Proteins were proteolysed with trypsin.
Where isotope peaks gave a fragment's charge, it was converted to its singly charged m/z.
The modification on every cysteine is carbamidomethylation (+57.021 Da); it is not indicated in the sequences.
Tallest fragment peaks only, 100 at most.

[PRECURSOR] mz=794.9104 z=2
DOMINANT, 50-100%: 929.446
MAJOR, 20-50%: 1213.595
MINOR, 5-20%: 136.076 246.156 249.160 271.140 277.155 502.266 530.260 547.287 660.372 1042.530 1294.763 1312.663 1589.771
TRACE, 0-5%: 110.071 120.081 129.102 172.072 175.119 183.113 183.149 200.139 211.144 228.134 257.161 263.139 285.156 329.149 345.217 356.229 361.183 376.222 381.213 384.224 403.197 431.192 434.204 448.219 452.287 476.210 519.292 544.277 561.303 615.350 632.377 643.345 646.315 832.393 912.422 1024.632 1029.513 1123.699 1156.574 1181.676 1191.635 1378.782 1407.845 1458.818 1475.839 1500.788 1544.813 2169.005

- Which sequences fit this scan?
  1) IYVGNIPWGIDDAR - almost certain, 99%

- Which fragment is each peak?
  929.446 = y8; 1213.595 = y11; 277.155 = b2; 249.160 = a2; 1312.663 = y12; 246.156 = y2; 136.076 = imm. Y; 547.287 = b5; 271.140 = internal VGN; 530.260 = b5-NH3; 1042.530 = y9; 660.372 = b6; 1156.574 = y10; 384.224 = internal VGNI; 646.315 = y6; 832.393 = y7; 285.156 = internal GNI; 361.183 = y3; 519.292 = a5; 643.345 = b6-NH3; 175.119 = y1; 434.204 = internal YVGN; 632.377 = a6; 183.149 = internal IP-CO; 376.222 = b3; 912.422 = y8-NH3; 476.210 = y4; 200.139 = internal NI-CO; 211.144 = internal IP; 172.072 = internal GN; 228.134 = internal NI; 263.139 = internal YV

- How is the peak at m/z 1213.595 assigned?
  It is y11 at m/z 1213.595: the last 11 residues (GNIPWGIDDAR), charge 1+.

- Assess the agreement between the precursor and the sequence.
  Theory gives m/z 794.9095; the error is then +1.1 ppm.

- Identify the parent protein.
  31 kDa ribonucleoprotein, chloroplastic (P19683, Nicotiana sylvestris), residues 232 to 245; the same sequence is also encoded elsewhere (other genes: 2).

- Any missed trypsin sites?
  No missed sites.